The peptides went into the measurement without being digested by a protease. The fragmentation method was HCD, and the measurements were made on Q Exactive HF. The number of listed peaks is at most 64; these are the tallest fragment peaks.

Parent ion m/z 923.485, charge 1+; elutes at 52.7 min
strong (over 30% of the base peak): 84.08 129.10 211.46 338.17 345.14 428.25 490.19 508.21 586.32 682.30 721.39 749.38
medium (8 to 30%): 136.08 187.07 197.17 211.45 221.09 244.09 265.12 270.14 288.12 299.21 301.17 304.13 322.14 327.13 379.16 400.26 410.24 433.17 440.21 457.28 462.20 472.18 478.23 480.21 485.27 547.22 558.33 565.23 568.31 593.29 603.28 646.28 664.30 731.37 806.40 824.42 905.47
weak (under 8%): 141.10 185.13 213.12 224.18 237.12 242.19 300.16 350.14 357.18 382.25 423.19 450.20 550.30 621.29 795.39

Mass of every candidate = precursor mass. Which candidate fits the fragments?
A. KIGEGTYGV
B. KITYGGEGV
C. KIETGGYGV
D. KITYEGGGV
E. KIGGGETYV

A

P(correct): 99%
Assignments:
338.17 y3
682.30 y7
795.39 y8
242.19 b2
299.21 b3
428.25 b4
485.27 b5
586.32 b6
749.38 b7
806.40 b8
478.23 y5-H2O
664.30 y7-H2O
410.24 b4-H2O
568.31 b6-H2O
731.37 b7-H2O
400.26 a4
457.28 a5
558.33 a6
721.39 a7
905.47 p-H2O
244.09 internal-GEG
288.12 internal-EGT
300.16 internal-IGE
304.13 internal-GTY-H2O
322.14 internal-GTY
345.14 internal-GEGT
357.18 internal-IGEG
379.16 internal-GTYG
84.08 imm K-NH3
136.08 imm Y